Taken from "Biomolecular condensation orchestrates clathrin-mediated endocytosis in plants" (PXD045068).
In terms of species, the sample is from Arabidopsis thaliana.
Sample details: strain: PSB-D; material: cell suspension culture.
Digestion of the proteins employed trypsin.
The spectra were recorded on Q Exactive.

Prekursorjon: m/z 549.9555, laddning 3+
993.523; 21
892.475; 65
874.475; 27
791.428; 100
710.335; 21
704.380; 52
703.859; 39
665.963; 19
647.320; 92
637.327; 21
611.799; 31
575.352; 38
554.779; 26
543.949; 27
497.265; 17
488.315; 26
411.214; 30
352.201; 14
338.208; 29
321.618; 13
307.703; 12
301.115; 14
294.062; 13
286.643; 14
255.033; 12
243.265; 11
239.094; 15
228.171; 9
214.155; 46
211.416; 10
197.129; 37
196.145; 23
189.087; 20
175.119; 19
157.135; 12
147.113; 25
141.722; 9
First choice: QILANDTTSESGGVKK [0.99]
PTMs: none
Calculated monoisotopic mass: 1646.8475 Da
Precursor error: -1.7 ppm
Explained intensity: 64%
Bonds covered: 10 of 15
Residues the ladder does not order: Q1-I2, S9-E10, G12-K15
Fragment ions: 147.11 = y1, 189.09 = int TS, 214.16 = a2, 228.17 = int VK, 301.12 = int AND, 338.21 = b3-NH3, 488.32 = y5, 497.27 = y10^2, 543.95 = p-H2O^3, 554.78 = y11^2, 575.35 = y6, 611.80 = y12^2, 637.33 = b6-H2O, 647.32 = y13^2, 703.86 = y14^2, 791.43 = y8, 892.48 = y9, 993.52 = y10